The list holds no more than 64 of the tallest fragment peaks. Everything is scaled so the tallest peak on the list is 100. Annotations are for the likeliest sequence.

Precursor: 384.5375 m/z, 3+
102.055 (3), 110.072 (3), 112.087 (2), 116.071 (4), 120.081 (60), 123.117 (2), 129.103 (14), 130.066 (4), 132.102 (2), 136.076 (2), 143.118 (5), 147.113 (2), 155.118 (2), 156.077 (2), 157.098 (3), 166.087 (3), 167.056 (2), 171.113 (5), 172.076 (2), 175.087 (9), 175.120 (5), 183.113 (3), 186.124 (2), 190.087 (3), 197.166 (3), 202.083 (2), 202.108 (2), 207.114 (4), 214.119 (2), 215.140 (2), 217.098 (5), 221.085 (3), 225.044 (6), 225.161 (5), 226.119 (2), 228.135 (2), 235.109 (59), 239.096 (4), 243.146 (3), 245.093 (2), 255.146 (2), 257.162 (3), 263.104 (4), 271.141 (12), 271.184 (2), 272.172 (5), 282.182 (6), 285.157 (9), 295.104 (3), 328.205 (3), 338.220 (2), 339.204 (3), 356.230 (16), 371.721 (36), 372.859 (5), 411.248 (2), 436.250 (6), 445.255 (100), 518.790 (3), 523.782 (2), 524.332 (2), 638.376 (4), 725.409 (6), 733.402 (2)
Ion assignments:
mz,ion
112.09,immonium R-NH3
120.08,immonium F
175.12,y1+
202.08,internal SN
228.14,internal NL
235.11,a2+
245.09,b2-H2O+
255.15,y2-NH3+
263.10,b2+
271.18,y4++
272.17,y2+
328.21,y5++
371.72,y6++
411.25,y3-NH3+
436.25,y7-H2O++
445.26,y7++
518.79,y8++
524.33,y4-NH3+
638.38,y5-NH3+
725.41,y6-NH3+
Proposed sequence: DFFSNLRPR
Confidence in the match: confident, 99%
PTMs: none
Formula: C52H78N16O14
Mass error: +2.0 ppm
Matched intensity: 64%
Measured neutral mass: 1150.591 Da

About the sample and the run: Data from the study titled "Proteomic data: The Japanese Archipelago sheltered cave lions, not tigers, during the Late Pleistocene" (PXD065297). Large felid subfossils from the Japanese Archipelago, long assumed to be tigers, were examined by ancient DNA, palaeoproteomics and radiocarbon dating to resolve their identity. Palaeoproteomics checked ancient bone peptides for lion- or tiger-diagnostic variants, using reference proteomes generated from bones of a modern museum lion and tiger; these runs are the modern reference specimens. Modern bone powder (20 mg) incubated in 50 mM ammonium bicarbonate at 65 °C, BCA-quantified, 20 µg digested overnight with trypsin, C18 StageTip cleanup; nanoLC C18 15 cm column, 77-min gradient, Orbitrap DDA. Conditions of this sample: organism: Panthera tigris; material: bone; setting: modern museum specimen; extract: ammonium bicarbonate extraction, trypsin digestion. Proteins were proteolysed with trypsin. Note that the data were acquired on Orbitrap Exploris 480 with HCD fragmentation.